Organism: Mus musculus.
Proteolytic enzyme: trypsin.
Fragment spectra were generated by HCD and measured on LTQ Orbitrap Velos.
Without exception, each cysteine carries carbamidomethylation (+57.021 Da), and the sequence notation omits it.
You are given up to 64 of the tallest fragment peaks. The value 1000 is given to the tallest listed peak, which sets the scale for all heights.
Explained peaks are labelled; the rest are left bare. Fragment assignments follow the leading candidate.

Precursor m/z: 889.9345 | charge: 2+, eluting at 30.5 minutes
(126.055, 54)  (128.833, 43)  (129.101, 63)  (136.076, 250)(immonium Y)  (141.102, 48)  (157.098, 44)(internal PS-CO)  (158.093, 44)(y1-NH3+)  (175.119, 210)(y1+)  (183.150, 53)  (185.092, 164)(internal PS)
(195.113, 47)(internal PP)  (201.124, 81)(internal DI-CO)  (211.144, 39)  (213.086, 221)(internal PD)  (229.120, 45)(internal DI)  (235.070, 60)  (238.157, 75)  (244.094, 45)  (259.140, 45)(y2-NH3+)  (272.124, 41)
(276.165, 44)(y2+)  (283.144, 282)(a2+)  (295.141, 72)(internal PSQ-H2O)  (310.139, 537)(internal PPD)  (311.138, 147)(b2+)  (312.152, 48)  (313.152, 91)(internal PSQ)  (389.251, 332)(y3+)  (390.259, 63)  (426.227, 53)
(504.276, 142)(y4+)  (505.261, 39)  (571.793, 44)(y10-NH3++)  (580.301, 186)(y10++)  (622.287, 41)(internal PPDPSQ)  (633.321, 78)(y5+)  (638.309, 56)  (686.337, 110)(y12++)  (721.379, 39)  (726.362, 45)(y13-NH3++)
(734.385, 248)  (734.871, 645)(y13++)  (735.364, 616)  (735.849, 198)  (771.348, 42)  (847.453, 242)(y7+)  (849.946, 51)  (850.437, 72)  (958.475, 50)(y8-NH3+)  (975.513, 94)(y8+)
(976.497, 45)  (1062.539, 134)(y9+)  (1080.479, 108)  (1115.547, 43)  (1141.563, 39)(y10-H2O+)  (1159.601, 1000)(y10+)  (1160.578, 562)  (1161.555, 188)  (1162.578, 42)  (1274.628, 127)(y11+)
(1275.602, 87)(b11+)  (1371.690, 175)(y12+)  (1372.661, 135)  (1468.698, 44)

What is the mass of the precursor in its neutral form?
First m/z − 1.00728, then × 2: 1777.854 Da.

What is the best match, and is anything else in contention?
1. FYPPDPSQLTEDITR, 0.99

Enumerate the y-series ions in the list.
y1, y2, y3, y4, y5, y7, y8, y9, y10, y11, y12 and y13.

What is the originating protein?
Band 4.1-like protein 2 (Epb41l2, O70318), residues 289 to 303.